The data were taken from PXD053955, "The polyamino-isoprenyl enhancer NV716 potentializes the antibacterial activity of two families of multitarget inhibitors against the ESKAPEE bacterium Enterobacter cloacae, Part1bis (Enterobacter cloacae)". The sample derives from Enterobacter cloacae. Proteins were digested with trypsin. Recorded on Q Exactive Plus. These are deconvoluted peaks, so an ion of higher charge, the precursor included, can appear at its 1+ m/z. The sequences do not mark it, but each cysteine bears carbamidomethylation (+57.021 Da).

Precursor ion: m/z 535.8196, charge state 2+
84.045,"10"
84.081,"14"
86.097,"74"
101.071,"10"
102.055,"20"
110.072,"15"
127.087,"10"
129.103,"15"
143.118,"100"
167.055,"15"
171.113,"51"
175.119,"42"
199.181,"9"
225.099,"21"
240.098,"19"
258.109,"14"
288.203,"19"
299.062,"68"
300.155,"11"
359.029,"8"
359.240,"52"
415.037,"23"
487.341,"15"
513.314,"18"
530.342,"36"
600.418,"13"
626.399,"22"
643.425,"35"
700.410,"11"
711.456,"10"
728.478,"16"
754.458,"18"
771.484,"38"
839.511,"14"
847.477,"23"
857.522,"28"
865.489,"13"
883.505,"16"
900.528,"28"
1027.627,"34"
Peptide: GLEQLK[Carbamyl]AIR, 0.90
Formula: C46H83N15O14
Error: +0.2 ppm
Backbone bonds with an ion: 7 of 8
Stretches of unproven order: G1-L2
Peak identities: 175.12 is y1; 288.20 is y2; 359.24 is y3; 530.34 is y4; 643.43 is y5; 771.48 is y6; 900.53 is y7; 171.11 is b2; 300.16 is b3; 513.31 is y4-NH3; 626.40 is y5-NH3; 754.46 is y6-NH3; 883.51 is y7-NH3; 143.12 is a2; 240.10 is internal-EQ-H2O; 258.11 is internal-EQ; 84.05 is immonium E-H2O; 86.10 is immonium L/I; 101.07 is immonium Q; 102.06 is immonium E